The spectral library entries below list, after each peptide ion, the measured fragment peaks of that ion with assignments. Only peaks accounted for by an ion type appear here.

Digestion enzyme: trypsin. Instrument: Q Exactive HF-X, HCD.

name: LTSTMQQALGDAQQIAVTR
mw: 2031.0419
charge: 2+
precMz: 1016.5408
mass_to_charge: [175.121,215.142,257.127,260.109,276.170,375.240,385.213,403.225,446.279,516.258,534.269,559.364,644.316,662.330,687.422,740.906,741.401,772.376,790.383,815.488,843.417,844.398,861.426,886.523,974.512,1001.548,1058.573,1171.658,1242.697,1353.736,1370.756,1481.795,1498.819]
RelativeIntensity: [13,10,7,6,33,23,14,5,42,6,6,14,5,8,13,5,5,5,9,13,8,5,12,27,5,18,100,53,51,7,25,6,16]
assignment: ["y1","b2","int QQ","int MQ","y2","y3","b4-H2O","b4","y4","b5-H2O","b5","y5","b6-H2O","b6","y6","y14-H2O²⁺","y14-NH3²⁺","b7-H2O","b7","y7","b8-H2O","b8-NH3","b8","y8","b9","y9","y10","y11","y12","y13-NH3","y13","y14-NH3","y14"]
How sure: 0.99

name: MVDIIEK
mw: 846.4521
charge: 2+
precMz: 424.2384
mass_to_charge: [102.057,104.055,129.104,130.088,147.115,203.124,231.119,258.148,276.159,342.207,389.245,502.329,617.359,716.430]
RelativeIntensity: [14,53,61,37,54,100,14,21,28,12,18,14,62,37]
assignment: ["Imm-E","Imm-M","y1-H2O","y1-NH3","y1","a2","b2","y2-H2O","y2","int DII","y3","y4","y5","y6"]
How sure: 0.99

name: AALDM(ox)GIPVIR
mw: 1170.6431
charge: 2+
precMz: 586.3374
mass_to_charge: [115.088,143.083,175.121,371.197,433.181,484.331,597.418,654.438,801.476,852.505,916.503]
RelativeIntensity: [10,16,22,7,7,100,7,35,17,15,27]
assignment: ["a2","b2","y1","b4","int LDM(ox)G","y4","y5","y6","y7","y8-CH4SO","y8"]
How sure: 0.99